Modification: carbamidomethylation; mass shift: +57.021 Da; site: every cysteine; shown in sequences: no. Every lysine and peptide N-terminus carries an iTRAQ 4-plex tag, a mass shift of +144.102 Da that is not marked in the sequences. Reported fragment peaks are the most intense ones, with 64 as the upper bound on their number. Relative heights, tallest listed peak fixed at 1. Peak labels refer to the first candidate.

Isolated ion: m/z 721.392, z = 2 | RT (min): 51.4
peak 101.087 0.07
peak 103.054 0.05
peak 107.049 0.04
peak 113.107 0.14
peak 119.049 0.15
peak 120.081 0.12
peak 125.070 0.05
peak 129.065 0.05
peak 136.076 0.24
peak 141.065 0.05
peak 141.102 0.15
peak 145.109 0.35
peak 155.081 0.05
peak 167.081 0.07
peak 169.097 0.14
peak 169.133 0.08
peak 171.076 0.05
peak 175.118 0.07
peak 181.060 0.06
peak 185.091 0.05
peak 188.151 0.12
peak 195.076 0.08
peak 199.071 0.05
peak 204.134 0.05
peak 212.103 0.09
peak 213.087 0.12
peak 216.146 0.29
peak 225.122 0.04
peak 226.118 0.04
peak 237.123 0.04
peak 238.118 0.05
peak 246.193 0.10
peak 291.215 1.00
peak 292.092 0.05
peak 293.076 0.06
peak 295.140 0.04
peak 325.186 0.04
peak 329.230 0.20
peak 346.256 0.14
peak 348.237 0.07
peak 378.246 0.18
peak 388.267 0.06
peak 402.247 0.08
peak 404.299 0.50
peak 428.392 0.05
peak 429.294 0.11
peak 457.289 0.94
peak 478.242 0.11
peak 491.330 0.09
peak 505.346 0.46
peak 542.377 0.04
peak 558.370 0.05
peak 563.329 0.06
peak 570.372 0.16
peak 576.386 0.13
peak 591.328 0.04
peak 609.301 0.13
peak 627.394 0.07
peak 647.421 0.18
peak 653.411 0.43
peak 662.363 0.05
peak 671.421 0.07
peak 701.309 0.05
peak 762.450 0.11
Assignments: 291.215: y(1) +K; 378.246: y(2) +S; 491.330: y(3) +I; 478.242: b(3) +FEG; 591.328: b(4) +I; 662.363: b(5) +A; 563.329: a(4); 120.081: imm F; 145.109: intact tag
Sequence: FEGIACEISK
Est. probability: 0.90
Modifications: only the fixed ones; Elemental formula: C58[13C]6H104N14[15N]2O19S; Monoisotopic mass: 1440.7526 Da; Intensity explained: 23%; Bond coverage: 6 of 9; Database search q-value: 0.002; Protein: Complement component C9 (C9, P02748); Protein positions: 534-543; Taxon: Homo sapiens; Measured neutral mass: 1440.769 Da; Order not shown by the fragments: F1-G3, C6-E7

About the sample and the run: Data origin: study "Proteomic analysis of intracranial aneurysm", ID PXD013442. Sample organism: Homo sapiens. Recorded for this sample: material: brain vessel tissue; groups in itraq mix: control and three intracranial aneurysm subgroups (pooled). The peptides result from digestion with trypsin. Which instrument and fragmentation? LTQ Orbitrap and HCD.